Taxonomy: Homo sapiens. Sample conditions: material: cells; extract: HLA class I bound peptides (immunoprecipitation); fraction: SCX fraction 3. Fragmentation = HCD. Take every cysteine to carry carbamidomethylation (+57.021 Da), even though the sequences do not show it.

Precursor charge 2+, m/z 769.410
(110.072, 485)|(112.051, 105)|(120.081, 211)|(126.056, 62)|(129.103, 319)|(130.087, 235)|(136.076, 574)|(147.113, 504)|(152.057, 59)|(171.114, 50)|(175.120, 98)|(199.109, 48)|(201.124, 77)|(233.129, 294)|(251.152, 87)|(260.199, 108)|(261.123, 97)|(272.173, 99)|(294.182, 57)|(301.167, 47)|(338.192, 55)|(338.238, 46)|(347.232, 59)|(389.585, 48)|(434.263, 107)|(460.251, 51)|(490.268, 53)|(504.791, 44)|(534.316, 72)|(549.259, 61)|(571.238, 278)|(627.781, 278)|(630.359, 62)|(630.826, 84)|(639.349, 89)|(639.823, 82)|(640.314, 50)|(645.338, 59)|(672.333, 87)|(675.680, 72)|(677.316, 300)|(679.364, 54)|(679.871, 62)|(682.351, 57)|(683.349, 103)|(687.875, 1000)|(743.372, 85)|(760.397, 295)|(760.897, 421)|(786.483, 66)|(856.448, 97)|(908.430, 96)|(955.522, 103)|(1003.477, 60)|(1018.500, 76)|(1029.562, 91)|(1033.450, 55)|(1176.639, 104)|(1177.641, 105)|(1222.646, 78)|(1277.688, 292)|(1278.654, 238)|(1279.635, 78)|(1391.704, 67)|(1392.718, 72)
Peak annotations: 147.113 -> y1 +K, 260.199 -> y2 +L, 347.232 -> y3 +S, 434.263 -> y4 +S, 786.483 -> y7 +RPV, 1029.562 -> y9 +QD, 1176.639 -> y10 +F, 1277.688 -> y11 +T, 639.349 -> y11++, 687.875 -> y12++ +P, 261.123 -> b2 +YP, 908.430 -> b7, 1391.704 -> b12, 129.103 -> y1-H2O, 130.087 -> y1-NH3, 679.364 -> y12-NH3++, 233.129 -> a2, 760.397 -> p-H2O++, 760.897 -> p-NH3++, 171.114 -> int(PT-CO), 199.109 -> int(PT), 201.124 -> int(SL), 120.081 -> imm(F), 136.076 -> imm(Y), 679.871 -> y12-NH3++ isotope, 1177.641 -> y10 isotope, 1392.718 -> b12 isotope
Peptide: YPTFQDRPVSSLK [90%]
Chemical formula: C70H108N18O21 | Calculated mass: 1536.7936 Da | Intensity explained: 58% | Stretches of unproven order: Q5-D6, P8-V9